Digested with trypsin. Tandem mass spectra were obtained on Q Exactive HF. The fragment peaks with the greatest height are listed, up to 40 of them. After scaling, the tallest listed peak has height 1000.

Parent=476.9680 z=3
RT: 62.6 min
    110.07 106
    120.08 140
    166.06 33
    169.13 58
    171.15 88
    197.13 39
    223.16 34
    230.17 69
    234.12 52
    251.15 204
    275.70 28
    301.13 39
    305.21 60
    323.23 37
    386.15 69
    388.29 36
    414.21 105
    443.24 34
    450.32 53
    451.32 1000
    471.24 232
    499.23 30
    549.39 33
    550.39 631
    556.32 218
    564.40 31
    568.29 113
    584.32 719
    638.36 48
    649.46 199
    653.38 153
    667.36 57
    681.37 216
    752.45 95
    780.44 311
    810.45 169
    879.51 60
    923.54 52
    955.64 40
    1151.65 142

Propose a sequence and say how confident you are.
LHYGLPVVVK[TMTpro] (confidence 0.99)

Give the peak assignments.
* 110.07 = H immonium
* 169.13 = internal PV-CO
* 197.13 = internal PV
* 223.16 = a2
* 251.15 = b2
* 275.70 = y2^2
* 301.13 = internal HY
* 305.21 = intact tag
* 414.21 = b3
* 443.24 = a4
* 451.32 = y1
* 471.24 = b4
* 550.39 = y2
* 556.32 = a5
* 584.32 = b5
* 649.46 = y3
* 653.38 = a6
* 681.37 = b6
* 752.45 = a7
* 780.44 = b7
* 879.51 = b8

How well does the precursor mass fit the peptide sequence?
By calculation the m/z is 476.9681, which means an error of -0.2 ppm.

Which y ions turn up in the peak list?
y1, y2 and y3.

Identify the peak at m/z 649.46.
The signal at m/z 649.46 is annotated y3: the last 3 residues (VVK), charge 1+.

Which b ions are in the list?
b2, b3, b4, b5, b6, b7 and b8.